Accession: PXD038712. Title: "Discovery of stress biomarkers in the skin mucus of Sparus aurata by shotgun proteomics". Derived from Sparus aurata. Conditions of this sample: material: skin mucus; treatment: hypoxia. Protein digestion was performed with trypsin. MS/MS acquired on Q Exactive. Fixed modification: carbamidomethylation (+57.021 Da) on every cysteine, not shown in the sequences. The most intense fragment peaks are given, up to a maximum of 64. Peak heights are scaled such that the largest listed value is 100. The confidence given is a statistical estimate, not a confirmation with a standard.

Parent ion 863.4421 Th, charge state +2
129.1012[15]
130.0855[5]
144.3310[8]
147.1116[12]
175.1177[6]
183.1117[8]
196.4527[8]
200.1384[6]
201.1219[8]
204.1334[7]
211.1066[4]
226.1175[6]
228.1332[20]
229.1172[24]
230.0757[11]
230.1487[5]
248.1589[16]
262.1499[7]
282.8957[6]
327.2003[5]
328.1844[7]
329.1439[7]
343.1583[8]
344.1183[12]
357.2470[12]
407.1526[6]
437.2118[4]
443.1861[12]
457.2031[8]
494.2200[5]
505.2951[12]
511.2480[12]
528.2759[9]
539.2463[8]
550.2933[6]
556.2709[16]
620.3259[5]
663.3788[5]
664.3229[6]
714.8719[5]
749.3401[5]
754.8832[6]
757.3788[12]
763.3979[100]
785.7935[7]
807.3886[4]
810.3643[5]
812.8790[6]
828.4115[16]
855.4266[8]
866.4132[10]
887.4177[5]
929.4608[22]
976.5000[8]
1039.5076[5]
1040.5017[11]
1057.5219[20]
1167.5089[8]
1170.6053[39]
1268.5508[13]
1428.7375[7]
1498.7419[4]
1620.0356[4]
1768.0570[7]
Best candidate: INDNVLQTAHDTGVTK - 99%
Mods: none | Molecular formula: C72H120N22O27 | Theoretical neutral mass: 1724.8693 Da | Mass error: +0.2 ppm | Bonds covered: 12 of 15 | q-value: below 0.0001 | Protein match: GDP-L-fucose synthase (GFUS, A0A671UV42) | Location: 168-183 | Organism: Sparus aurata | Neutral mass: 1724.870 Da | Residues whose order the peaks leave open: I1-N2, T12-V14
Peak labels: y1-H2O at 129.1012, y1-NH3 at 130.0855, y1 at 147.1116, a2 at 200.1384, b2-NH3 at 211.1066, b2 at 228.1332, y2-H2O at 230.1487, y2 at 248.1589, int NVL at 327.2003, int DNV at 329.1439, b3 at 343.1583, int NDN at 344.1183, int NDNV at 443.1861, b4 at 457.2031, y5 at 505.2951, a5 at 528.2759, b5-NH3 at 539.2463, b5 at 556.2709, y6 at 620.3259, y7 at 757.3788, y8 at 828.4115, y9 at 929.4608, y10-H2O at 1039.5076, y10-NH3 at 1040.5017, y10 at 1057.5219, y11 at 1170.6053, y14 at 1498.7419